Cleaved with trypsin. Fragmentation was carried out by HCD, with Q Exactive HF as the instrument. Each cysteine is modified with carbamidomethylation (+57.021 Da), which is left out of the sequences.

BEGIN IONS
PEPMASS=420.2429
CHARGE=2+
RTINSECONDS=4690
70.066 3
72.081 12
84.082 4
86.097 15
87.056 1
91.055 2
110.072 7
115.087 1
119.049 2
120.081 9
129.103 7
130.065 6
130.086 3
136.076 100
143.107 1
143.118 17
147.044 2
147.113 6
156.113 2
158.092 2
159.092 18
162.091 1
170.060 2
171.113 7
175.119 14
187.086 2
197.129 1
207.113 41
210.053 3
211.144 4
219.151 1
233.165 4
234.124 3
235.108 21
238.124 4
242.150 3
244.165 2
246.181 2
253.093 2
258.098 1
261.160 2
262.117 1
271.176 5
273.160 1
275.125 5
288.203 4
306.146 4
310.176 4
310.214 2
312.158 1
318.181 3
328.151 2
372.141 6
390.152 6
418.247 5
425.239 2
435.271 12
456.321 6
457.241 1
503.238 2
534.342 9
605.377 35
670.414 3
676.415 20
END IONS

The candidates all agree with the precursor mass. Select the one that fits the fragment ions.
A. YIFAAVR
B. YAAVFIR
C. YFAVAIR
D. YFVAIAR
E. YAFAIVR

Choice B, YAAVFIR. For the b and y ions, the match counts are 2 for A, 8 for B, 3 for C, 2 for D and 4 for E.

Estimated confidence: 99%
Peak labels: 72.081 -> imm(V), 86.097 -> imm(L/I), 120.081 -> imm(F), 136.076 -> imm(Y), 143.118 -> int(AV-28), 158.092 -> y1-17, 171.113 -> int(AV), 175.119 -> y1, 207.113 -> a2, 233.165 -> int(FI-28), 235.108 -> b2, 242.150 -> int(AAV), 261.160 -> int(FI), 271.176 -> y2-17, 288.203 -> y2, 306.146 -> b3, 318.181 -> int(AVF), 418.247 -> y3-17, 435.271 -> y3, 534.342 -> y4, 605.377 -> y5, 676.415 -> y6